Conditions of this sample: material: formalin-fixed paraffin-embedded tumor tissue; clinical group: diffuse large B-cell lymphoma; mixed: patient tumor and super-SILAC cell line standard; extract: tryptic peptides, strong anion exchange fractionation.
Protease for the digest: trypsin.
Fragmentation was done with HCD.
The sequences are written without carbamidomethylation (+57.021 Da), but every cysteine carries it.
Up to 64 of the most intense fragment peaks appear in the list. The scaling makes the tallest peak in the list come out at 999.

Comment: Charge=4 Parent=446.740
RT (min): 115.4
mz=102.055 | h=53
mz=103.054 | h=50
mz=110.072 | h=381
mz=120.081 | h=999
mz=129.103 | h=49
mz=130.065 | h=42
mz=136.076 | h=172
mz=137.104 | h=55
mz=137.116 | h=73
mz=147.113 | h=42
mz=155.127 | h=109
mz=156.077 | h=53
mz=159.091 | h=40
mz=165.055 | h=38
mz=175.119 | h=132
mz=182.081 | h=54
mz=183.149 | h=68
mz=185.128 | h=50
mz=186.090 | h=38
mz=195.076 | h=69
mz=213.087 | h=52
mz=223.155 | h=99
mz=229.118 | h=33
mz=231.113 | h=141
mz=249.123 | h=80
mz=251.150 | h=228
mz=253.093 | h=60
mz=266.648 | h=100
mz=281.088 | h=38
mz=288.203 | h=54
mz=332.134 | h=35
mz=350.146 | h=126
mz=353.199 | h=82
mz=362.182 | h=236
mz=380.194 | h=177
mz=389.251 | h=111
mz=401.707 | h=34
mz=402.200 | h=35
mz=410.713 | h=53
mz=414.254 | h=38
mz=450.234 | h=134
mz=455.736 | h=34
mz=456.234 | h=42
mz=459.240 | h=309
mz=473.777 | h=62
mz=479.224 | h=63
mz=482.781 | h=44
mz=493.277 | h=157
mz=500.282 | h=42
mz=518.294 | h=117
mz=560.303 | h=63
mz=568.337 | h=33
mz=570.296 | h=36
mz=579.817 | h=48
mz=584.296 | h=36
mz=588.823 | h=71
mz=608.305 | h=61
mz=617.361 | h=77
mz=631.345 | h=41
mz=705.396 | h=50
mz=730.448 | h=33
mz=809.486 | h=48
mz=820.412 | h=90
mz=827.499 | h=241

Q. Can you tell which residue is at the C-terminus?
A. R, that is, arginine.

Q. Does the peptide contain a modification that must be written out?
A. Yes, it is modified: deamidation on N5.

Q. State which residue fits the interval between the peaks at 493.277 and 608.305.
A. Observed difference: 115.028. Matching residue: asparagine (N) with deamidation. Residue mass: 115.027.

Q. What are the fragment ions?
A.
immonium E: 102.055
immonium H: 110.072
y1: 175.119
int. N(deam)P: 213.087
a2: 223.155
int. IN(deam): 229.118
b2: 251.150
int. DH: 253.093
y2: 288.203
int. PDH: 350.146
b3-H2O: 362.182
b3: 380.194
y3: 389.251
y7++: 414.254
y8-H2O++: 473.777
b8++: 479.224
y8++: 482.781
b4: 493.277
y4-H2O: 500.282
y4: 518.294
y10-H2O++: 579.817
b10++: 584.296
y10++: 588.823
b5: 608.305
y5: 617.361
y6: 730.448
y7-H2O: 809.486
y7: 827.499

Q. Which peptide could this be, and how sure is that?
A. HLEIN(deam)PDHPIVETLR (confident, 99%)

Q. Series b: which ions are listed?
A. b2, b3, b4, b5, b8 and b10.

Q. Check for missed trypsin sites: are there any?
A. No missed sites.

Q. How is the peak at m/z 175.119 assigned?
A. Peak at m/z 175.119, assigned y1: the last residue (R), charge 1+.